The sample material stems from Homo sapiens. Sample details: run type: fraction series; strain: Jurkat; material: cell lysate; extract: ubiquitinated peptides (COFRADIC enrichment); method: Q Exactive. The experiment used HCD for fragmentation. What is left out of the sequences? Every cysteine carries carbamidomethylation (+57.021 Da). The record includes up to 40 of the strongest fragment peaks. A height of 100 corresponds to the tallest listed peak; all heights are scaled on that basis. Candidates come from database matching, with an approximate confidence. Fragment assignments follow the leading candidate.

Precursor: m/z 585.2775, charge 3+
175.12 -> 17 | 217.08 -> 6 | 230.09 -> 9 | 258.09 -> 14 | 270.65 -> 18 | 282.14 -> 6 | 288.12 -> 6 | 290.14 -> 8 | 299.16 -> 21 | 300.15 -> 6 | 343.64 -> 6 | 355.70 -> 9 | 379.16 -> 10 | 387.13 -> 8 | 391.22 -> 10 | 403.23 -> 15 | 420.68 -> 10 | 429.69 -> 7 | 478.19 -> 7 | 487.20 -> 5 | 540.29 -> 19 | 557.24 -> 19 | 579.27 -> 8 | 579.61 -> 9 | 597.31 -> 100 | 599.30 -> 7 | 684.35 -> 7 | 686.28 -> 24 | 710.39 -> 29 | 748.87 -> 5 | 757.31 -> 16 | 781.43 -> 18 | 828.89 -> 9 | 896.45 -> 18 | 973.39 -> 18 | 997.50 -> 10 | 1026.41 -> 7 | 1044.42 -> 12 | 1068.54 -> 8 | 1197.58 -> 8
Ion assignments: 175.12 is y1; 290.14 is y2; 403.23 is y3; 540.29 is y4; 270.65 is y4(2+); 597.31 is y5; 299.16 is y5(2+); 710.39 is y6; 355.70 is y6(2+); 781.43 is y7; 391.22 is y7(2+); 896.45 is y8; 997.50 is y9; 1068.54 is y10; 1197.58 is y11; 684.35 is y12(2+); 748.87 is y13(2+); 828.89 is y14(2+); 258.09 is b2; 387.13 is b3; 557.24 is b4; 686.28 is b5; 343.64 is b5(2+); 757.31 is b6; 379.16 is b6(2+); 429.69 is b7(2+); 973.39 is b8; 487.20 is b8(2+); 1044.42 is b9; 420.68 is b7-H2O(2+); 478.19 is b8-H2O(2+); 1026.41 is b9-H2O; 230.09 is a2; 217.08 is internal TD; 282.14 is internal EK[Acetyl]-H2O; 288.12 is internal ATD; 300.15 is internal EK[Acetyl]
Call: PCEK[Acetyl]EATDAIGHLDR, fairly confident
Formula: C72H116N22O27S
Calculated monoisotopic mass: 1752.8101 Da
Share of listed intensity explained: 96%
Bond coverage: 14 of 14
From protein: Interleukin enhancer-binding factor 3 (ILF3, Q12906)
Location: 294-308
Protein's organism: Homo sapiens